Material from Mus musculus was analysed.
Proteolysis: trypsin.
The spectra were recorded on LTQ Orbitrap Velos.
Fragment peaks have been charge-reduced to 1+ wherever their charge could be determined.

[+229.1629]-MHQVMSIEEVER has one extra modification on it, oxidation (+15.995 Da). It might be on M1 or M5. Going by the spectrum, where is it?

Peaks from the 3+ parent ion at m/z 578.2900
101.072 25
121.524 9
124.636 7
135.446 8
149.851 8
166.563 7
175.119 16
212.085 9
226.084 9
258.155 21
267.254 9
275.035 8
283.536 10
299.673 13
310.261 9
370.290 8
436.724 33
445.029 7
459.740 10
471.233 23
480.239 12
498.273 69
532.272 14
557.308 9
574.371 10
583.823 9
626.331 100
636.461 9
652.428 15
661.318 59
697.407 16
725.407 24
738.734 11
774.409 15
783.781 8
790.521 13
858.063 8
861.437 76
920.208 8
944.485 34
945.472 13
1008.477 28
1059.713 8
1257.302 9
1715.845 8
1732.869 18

The ion evidence from b2 at 498.273, b3 at 626.331 and y8 at 1008.477 matches a modified M5 and not a modification on M1. M5 is the modified position, so the peptide reads [+229.1629]-MHQVM[+15.9949]SIEEVER.

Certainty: 0.99
Identified fragments: b3 626.331, y7 861.437, b2 498.273, y5 661.318, b5^2 436.724, y8 1008.477, imm(Q) 101.072, b4 725.407, b6-18^2 471.233, prec 1732.869, a4 697.407, y1 175.119, y6 774.409, y4 532.272, b6^2 480.239